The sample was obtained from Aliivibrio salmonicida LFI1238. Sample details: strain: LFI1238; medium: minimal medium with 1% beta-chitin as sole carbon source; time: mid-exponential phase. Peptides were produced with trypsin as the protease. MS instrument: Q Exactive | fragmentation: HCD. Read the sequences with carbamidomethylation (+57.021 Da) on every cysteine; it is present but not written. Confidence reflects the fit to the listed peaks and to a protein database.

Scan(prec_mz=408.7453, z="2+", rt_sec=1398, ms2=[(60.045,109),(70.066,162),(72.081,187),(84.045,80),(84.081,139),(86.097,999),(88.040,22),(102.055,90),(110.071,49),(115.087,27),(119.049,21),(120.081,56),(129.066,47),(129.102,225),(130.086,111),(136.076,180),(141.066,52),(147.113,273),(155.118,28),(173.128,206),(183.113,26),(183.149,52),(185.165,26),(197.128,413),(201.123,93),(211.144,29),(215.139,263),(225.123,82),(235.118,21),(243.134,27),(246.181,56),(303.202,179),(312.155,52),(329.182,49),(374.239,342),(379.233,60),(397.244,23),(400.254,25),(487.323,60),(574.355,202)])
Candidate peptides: {"ELSLAGVK": "99%"}
PTMs: none | Formula: C36H65N9O12 | Calculated mass: 815.4753 Da | Matched intensity: 76% | Bond coverage: 6 of 7 | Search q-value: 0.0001
Assigned peaks: 86.097 -> imm. L/I; 374.239 -> y4; 147.113 -> y1; 215.139 -> a2; 129.102 -> y1-H2O; 173.128 -> internal LS-CO; 574.355 -> y6; 72.081 -> imm. V; 303.202 -> y3; 84.081 -> imm. K-NH3; 130.086 -> y1-NH3; 60.045 -> imm. S; 201.123 -> internal LS; 102.055 -> a1; 225.123 -> b2-H2O; 84.045 -> imm. E-H2O; 487.323 -> y5; 246.181 -> y2; 312.155 -> b3-H2O; 329.182 -> internal SLAG; 129.066 -> internal AG; 243.134 -> b2; 183.113 -> internal LS-H2O